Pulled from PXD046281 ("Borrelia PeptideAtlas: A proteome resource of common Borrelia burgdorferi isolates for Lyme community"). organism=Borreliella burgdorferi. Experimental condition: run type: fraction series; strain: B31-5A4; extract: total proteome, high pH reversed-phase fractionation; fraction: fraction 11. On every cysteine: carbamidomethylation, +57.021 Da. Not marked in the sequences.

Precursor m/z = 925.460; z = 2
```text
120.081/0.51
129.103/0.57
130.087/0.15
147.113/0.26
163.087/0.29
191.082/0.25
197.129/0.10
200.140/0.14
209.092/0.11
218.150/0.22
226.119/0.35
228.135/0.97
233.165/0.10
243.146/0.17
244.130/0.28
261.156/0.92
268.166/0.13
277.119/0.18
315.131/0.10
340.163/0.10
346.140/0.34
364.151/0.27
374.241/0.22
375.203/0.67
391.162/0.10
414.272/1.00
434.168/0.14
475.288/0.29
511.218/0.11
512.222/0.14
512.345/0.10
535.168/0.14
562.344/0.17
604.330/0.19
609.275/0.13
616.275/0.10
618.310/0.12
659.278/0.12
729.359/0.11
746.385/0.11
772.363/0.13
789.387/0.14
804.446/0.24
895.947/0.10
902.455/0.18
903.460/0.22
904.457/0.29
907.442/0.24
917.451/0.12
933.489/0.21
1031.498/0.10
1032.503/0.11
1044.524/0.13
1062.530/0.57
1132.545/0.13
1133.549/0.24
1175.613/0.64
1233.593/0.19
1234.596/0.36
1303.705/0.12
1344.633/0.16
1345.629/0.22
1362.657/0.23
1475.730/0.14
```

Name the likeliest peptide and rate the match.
{"(ac)-FENNKLEESLETINK": "99%"}

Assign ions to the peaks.
147.113 [y1], 261.156 [y2], 374.241 [y3], 475.288 [y4], 604.330 [y5], 804.446 [y7], 933.489 [y8], 1062.530 [y9], 1175.613 [y10], 1303.705 [y11], 129.103 [y1-H2O], 130.087 [y1-NH3], 243.146 [y2-H2O], 244.130 [y2-NH3], 1044.524 [y9-H2O], 120.081 [immonium F]

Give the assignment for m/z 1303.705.
m/z 1303.705 represents y11, namely the last 11 residues (KLEESLETINK), charge 1+.

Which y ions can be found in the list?
y1, y2, y3, y4, y5, y7, y8, y9, y10 and y11.